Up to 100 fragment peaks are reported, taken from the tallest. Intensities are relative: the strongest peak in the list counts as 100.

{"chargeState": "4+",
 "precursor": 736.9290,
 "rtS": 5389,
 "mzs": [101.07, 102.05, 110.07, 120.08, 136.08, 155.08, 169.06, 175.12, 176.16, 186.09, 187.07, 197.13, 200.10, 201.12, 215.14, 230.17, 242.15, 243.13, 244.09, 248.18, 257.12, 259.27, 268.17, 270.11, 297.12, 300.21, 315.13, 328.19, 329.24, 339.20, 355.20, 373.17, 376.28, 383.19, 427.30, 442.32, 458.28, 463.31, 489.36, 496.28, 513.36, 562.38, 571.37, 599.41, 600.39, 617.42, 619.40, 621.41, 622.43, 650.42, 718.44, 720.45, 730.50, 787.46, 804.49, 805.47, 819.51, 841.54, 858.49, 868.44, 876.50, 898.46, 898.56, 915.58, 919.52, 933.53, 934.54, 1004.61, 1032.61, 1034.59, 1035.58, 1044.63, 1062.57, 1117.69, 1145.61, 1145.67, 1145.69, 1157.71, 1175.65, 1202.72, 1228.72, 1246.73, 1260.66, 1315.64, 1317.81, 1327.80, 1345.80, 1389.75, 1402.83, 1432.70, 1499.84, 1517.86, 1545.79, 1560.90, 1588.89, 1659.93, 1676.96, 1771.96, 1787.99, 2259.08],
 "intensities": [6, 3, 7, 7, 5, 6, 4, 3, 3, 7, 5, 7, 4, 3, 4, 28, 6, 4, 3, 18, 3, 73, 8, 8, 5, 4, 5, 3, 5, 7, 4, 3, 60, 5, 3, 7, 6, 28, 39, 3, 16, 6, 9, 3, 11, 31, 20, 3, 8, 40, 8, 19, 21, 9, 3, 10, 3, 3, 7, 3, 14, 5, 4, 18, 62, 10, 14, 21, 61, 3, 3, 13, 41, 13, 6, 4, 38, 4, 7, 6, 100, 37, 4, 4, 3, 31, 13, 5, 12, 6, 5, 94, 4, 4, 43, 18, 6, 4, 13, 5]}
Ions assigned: 101.07 (Q immonium) | 102.05 (E immonium) | 110.07 (H immonium) | 155.08 (int(PG)) | 186.09 (int(GQ)) | 187.07 (int(DA)) | 197.13 (int(IT-H2O)) | 200.10 (int(AQ)) | 201.12 (int(TV)) | 215.14 (int(IT)) | 230.17 (cleaved tag) | 242.15 (int(QI)) | 243.13 (int(IE)) | 244.09 (int(GDA)) | 270.11 (int(PGD)) | 297.12 (int(EGQ-H2O)) | 315.13 (int(EGQ)) | 329.24 (b(1)) | 373.17 (int(TVGD)) | 376.28 (y(1)) | 383.19 (int(PGDI)) | 442.32 (b(2)) | 489.36 (y(2)) | 496.28 (int(PGDII)) | 513.36 (b(3)) | 599.41 (y(3)-H2O) | 600.39 (y(3)-NH3) | 617.42 (y(3)) | 622.43 (a(4)) | 650.42 (b(4)) | 730.50 (y(4)) | 804.49 (b(6)) | 841.54 (y(5)-NH3) | 898.56 (y(6)-NH3) | 915.58 (y(6)) | 919.52 (b(7)) | 1004.61 (a(8)) | 1032.61 (b(8)) | 1044.63 (y(7)) | 1117.69 (a(9)) | 1145.69 (b(9)) | 1157.71 (y(8)) | 1228.72 (b(10)-H2O) | 1246.73 (b(10)) | 1317.81 (a(11)) | 1327.80 (b(11)-H2O) | 1345.80 (b(11)) | 1402.83 (b(12)) | 1499.84 (b(13)-H2O) | 1517.86 (b(13)) | 1560.90 (a(14)) | 1588.89 (b(14)) | 1659.93 (b(15)) | 1787.99 (b(16))
Possible sequences:
#1 [TMT6plex]-VLAHPGDIITVGDAAQIEGQLQLK[TMT6plex] | 0.99
Mass error: +2.4 ppm
Share of listed intensity explained: 70%
Bond coverage: 21 of 23
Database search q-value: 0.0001
From protein: Stage V sporulation protein AA (spoVAA, P40866)
Order not shown by the fragments: P5-G6, G19-Q20
Further peaks fit a co-eluting peptide: [TMT6plex]-VEIFSAGEIVDVTGVSK[TMT6plex], 3+, precursor 736.76. Ions: 458.28 (b(2)) | 463.31 (y(2)) | 562.38 (y(3)) | 571.37 (b(3)) | 619.40 (y(4)) | 718.44 (b(4)) | 720.45 (y(5)) | 805.47 (b(5)) | 819.51 (y(6)) | 876.50 (b(6)) | 933.53 (b(7)) | 1062.57 (b(8)) | 1175.65 (b(9)) | 1389.75 (b(11))

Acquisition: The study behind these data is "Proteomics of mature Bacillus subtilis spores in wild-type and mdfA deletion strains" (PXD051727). Sample from Bacillus subtilis PY79. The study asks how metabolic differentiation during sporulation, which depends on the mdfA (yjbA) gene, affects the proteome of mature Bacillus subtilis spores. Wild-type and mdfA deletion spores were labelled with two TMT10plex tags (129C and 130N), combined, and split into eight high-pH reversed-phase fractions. Sample conditions: strain: PY79; material: mature spores; extract: high pH reversed-phase peptide fraction; fraction: 5. Cleavage enzyme: trypsin. Acquisition was done on Orbitrap Fusion.